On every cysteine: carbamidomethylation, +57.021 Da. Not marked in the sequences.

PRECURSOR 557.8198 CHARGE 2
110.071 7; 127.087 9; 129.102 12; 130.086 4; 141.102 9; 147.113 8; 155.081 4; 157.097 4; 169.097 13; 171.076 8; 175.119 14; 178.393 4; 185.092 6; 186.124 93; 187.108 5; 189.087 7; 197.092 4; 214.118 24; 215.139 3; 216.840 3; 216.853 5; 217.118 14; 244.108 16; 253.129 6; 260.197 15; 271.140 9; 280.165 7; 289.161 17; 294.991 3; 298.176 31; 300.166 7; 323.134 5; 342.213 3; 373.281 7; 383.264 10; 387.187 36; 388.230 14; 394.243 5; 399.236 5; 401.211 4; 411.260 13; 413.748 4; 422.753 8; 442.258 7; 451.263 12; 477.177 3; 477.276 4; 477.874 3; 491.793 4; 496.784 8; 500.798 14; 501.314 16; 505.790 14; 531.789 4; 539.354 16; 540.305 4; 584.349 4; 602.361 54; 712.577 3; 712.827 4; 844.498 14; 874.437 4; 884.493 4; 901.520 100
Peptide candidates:
1) NVGK[+114.0429]TLVNR | 0.99
Mods: a diglycine remnant of ubiquitin on K4
Chemical formula: C46H83N17O15
Monoisotopic mass: 1113.6255 Da
Backbone bonds with an ion: 8 of 8
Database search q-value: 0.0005
Observed mass: 1113.625 Da
Stretches of unproven order: none
Assignments:
110.071 7 ?; 127.087 9 ?; 129.102 12 internal VG-CO; 130.086 4 ?; 141.102 9 ?; 147.113 8 ?; 155.081 4 ?; 157.097 4 internal VG; 169.097 13 ?; 171.076 8 ?; 175.119 14 y1; 178.393 4 ?; 185.092 6 ?; 186.124 93 a2; 187.108 5 ?; 189.087 7 ?; 197.092 4 b2-NH3; 214.118 24 b2; 215.139 3 internal TL; 216.840 3 ?; 216.853 5 ?; 217.118 14 ?; 244.108 16 ?; 253.129 6 b3-H2O; 260.197 15 ?; 271.140 9 b3; 280.165 7 ?; 289.161 17 y2; 294.991 3 ?; 298.176 31 ?; 300.166 7 internal GK[+114.0429]; 323.134 5 ?; 342.213 3 ?; 373.281 7 ?; 383.264 10 ?; 387.187 36 ?; 388.230 14 y3; 394.243 5 ?; 399.236 5 internal VGK[+114.0429]; 401.211 4 internal GK[+114.0429]T; 411.260 13 ?; 413.748 4 ?; 422.753 8 y6^2; 442.258 7 y7-H2O^2; 451.263 12 y7^2; 477.177 3 ?; 477.276 4 ?; 477.874 3 ?; 491.793 4 y8-H2O^2; 496.784 8 ?; 500.798 14 y8^2; 501.314 16 y4; 505.790 14 ?; 531.789 4 ?; 539.354 16 ?; 540.305 4 ?; 584.349 4 y5-H2O; 602.361 54 y5; 712.577 3 ?; 712.827 4 ?; 844.498 14 y6; 874.437 4 ?; 884.493 4 y7-NH3; 901.520 100 y7

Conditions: organism=Phaffia rhodozyma. Experimental condition: strain: CBS 6938; material: cells; time: 12 h culture; extract: K-ε-GG ubiquitin remnant peptide enrichment. Protease used: trypsin. Which instrument and fragmentation? Q Exactive HF-X and HCD.